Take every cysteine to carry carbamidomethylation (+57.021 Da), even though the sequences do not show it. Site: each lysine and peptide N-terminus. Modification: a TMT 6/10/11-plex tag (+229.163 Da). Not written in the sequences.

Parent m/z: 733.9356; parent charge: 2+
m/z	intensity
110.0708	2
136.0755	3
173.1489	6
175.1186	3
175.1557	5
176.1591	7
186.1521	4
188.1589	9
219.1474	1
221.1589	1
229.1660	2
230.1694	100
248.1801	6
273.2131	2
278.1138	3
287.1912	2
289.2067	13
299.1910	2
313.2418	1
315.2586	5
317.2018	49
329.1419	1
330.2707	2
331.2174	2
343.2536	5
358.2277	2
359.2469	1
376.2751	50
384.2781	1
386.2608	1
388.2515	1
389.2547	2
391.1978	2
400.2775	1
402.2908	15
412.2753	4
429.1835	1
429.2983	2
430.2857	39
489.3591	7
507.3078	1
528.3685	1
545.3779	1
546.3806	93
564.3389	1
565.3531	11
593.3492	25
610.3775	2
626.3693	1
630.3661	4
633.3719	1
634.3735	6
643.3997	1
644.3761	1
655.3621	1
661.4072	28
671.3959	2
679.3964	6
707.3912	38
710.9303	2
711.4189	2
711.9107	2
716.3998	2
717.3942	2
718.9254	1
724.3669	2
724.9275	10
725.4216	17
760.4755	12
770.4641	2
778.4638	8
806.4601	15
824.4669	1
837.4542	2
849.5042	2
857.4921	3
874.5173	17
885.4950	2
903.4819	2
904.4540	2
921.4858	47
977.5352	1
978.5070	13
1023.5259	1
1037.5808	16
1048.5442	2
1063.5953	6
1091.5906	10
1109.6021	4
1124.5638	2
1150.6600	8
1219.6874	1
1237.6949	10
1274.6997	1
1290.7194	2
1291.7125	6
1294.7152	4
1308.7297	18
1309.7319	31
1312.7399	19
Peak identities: y1 +K (376.2751), b1 +L (343.2536), b2 +S (430.2857), b3 +Y (593.3492), b4 +N (707.3912), b5 +V (806.4601), y1-NH3 (359.2469), b2-H2O (412.2753), a1 (315.2586), a2 (402.2908), a3 (565.3531), a4 (679.3964), a5 (778.4638), parent-H2O++ (724.9275), parent-NH3++ (725.4216), immonium Y (136.0755), whole tag (230.1694)
First choice: LSYNVREK
Estimated probability: 90%
Mods: only the fixed ones
Formula: C60[13C]8H113N15[15N]2O18
Bond coverage: 6 of 7
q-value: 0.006
Order not fixed by the main ion series: R6-E7

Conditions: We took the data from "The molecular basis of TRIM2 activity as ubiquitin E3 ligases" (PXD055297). Organisms in this study: Homo sapiens and Mus musculus. Recorded for this sample: method: TMT isobaric labelling, high pH reversed-phase fractionation, nanoLC-MS/MS DDA; fraction: fraction 3. The proteins had been digested by trypsin. MS2 fragmentation method: HCD.